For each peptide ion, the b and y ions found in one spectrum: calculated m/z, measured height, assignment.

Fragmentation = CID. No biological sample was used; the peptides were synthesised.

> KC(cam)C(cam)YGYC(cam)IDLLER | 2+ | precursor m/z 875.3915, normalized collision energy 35
289.133 5 b2
304.162 6 y2
417.246 10 y3
449.164 3 b3
496.675 1 b7²⁺
530.330 76 y4
541.271 4 y8²⁺
553.217 1 b8²⁺
569.782 1 y9²⁺
610.730 1 b9²⁺
612.227 6 b4
645.357 30 y5
651.313 2 y10²⁺
667.272 1 b10²⁺
669.248 3 b5
731.329 2 y11²⁺
758.441 20 y6
788.336 1 b12²⁺
811.344 55 y12²⁺
832.312 14 b6
918.471 64 y7
992.342 4 b7
1081.535 35 y8
1105.426 10 b8
1138.556 100 y9
1220.453 55 b9
1301.620 59 y10
1333.537 7 b10
1446.621 6 b11
1461.650 52 y11
1575.664 10 b12
1621.681 32 y12

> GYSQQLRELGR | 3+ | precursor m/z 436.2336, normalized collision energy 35
173.116 1 y3²⁺
175.119 1 y1
221.092 20 b2
232.140 2 y2
237.637 1 y4²⁺
308.124 3 b3
315.688 8 y5²⁺
345.224 2 y3
372.230 9 y6²⁺
417.217 6 b7²⁺
436.183 2 b4
436.259 2 y7²⁺
474.267 3 y4
481.738 1 b8²⁺
500.288 9 y8²⁺
538.280 1 b9²⁺
543.804 100 y9²⁺
564.241 1 b5
630.368 1 y5
677.325 1 b6
833.426 1 b7
962.469 1 b8

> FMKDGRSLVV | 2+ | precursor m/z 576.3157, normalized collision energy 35
217.155 4 y2
279.116 9 b2
287.190 1 y5²⁺
290.133 1 b5²⁺
330.239 2 y3
368.184 1 b6²⁺
373.214 1 y7²⁺
407.211 2 b3
411.700 1 b7²⁺
437.261 62 y8²⁺
468.242 16 b8²⁺
502.781 17 y9²⁺
517.776 100 b9²⁺
522.238 12 b4
630.393 19 y6
735.361 4 b6
745.420 41 y7
822.393 1 b7
873.515 32 y8
935.477 7 b8
1004.556 1 y9
1034.545 3 b9

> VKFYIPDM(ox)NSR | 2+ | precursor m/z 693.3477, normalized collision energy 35
228.171 4 b2
262.151 1 y2
326.197 1 b5²⁺
368.158 1 y6²⁺
375.239 7 b3
376.194 2 y3
432.237 1 b7²⁺
506.232 1 y8²⁺
523.229 11 y4
538.302 6 b4
579.766 1 y9²⁺
606.292 1 b10²⁺
638.256 2 y5
643.814 11 y10²⁺
651.386 42 b5
735.309 100 y6
748.439 1 b6
848.393 21 y7
863.466 6 b7
1011.456 23 y8
1124.544 1 b9
1158.525 39 y9
1211.577 1 b10
1286.620 1 y10